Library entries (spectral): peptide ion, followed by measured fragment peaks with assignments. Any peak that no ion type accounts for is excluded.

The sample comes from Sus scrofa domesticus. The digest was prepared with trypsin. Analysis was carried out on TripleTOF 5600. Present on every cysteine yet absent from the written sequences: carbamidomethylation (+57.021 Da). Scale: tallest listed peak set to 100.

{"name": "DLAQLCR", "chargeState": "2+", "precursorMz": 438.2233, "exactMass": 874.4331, "mz": [175.120, 200.104, 201.124, 229.120, 300.157, 318.124, 324.173, 335.149, 428.215, 431.211, 448.232, 541.295, 559.264, 576.294, 630.304, 647.328], "int": [4, 5, 41, 25, 6, 2, 7, 6, 7, 2, 29, 3, 5, 40, 6, 100], "assignment": ["y1", "internal AQ", "a2", "b2", "b3", "y2-NH3", "y5++", "y2", "b4", "y3-NH3", "y3", "b5", "y4-NH3", "y4", "y5-NH3", "y5"]}
Chance of being right: 0.98

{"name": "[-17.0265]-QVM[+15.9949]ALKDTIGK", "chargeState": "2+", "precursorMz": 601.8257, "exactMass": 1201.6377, "mz": [129.102, 130.085, 147.112, 183.111, 186.124, 187.108, 204.133, 244.131, 294.145, 317.218, 357.216, 358.143, 365.183, 401.189, 418.266, 423.261, 429.179, 458.258, 464.780, 478.267, 496.778, 514.269, 515.283, 533.294, 542.262, 569.829, 592.821, 643.378, 661.388, 721.386, 767.381, 774.474, 785.386, 822.439, 845.513, 868.424, 886.436, 928.546, 935.523, 971.519, 981.507, 992.537, 999.523, 1056.542], "int": [7, 4, 5, 2, 5, 2, 30, 3, 7, 6, 2, 57, 8, 3, 18, 3, 40, 6, 6, 4, 7, 2, 4, 17, 10, 100, 6, 3, 39, 8, 2, 24, 18, 8, 24, 8, 17, 3, 3, 4, 6, 3, 9, 3], "assignment": ["y1-H2O", "y1-NH3", "y1", "a2", "y2-H2O", "y2-NH3", "y2", "internal KD", "b3-CH4SO", "y3", "internal LKD", "b3", "b4-CH4SO", "a4", "y4", "y8++", "b4", "internal LKDT", "y9-CH4SO++", "b5-CH4SO", "y9++", "a5", "y5-H2O", "y5", "b5", "parent-CH4SO++", "parent-H2O++", "y6-H2O", "y6", "b7-CH4SO", "b7-H2O", "y7", "b7", "b8-CH4SO", "y8", "b8-H2O", "b8", "y9-CH4SO", "b9-CH4SO", "a9", "b9-H2O", "y9", "b9", "b10"]}
Chance of being right: 0.99

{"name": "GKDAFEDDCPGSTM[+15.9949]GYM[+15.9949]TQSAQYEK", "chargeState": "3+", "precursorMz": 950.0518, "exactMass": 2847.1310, "mz": [120.080, 129.103, 136.075, 147.114, 258.140, 276.160, 287.135, 301.147, 372.188, 382.168, 439.218, 519.249, 549.269, 550.246, 567.278, 638.323, 648.292, 725.346, 726.284, 835.388, 836.377, 853.405, 860.349, 874.336, 878.351, 937.419, 954.451, 1020.364, 1037.484, 1038.380, 1101.492, 1175.450, 1192.452, 1257.573, 1264.546, 1279.476, 1321.571, 1362.511, 1380.532, 1404.610, 1468.629, 1810.766], "int": [10, 16, 10, 15, 18, 10, 9, 19, 23, 10, 60, 13, 10, 13, 44, 31, 23, 96, 8, 10, 28, 40, 15, 10, 33, 8, 100, 12, 36, 98, 84, 13, 30, 37, 17, 25, 51, 13, 15, 12, 17, 30], "assignment": ["imm. F", "y1-H2O", "imm. Y", "y1", "y2-H2O", "y2", "internal QSA", "b3", "b4", "b7++", "y3", "b5", "y4-H2O", "y4-NH3", "y4", "y5", "b6", "y6", "y12-NH3++", "y7-H2O", "y7-NH3", "y7", "b8-H2O", "b16++", "b8", "y8-NH3", "y8", "b9-H2O", "y9-CH4SO", "b9", "y9", "b11-NH3", "b11", "y11-CH4SO", "y10", "b12", "y11", "b13-H2O", "b13", "y12-CH4SO", "y12", "y16"]}
Chance of being right: 0.99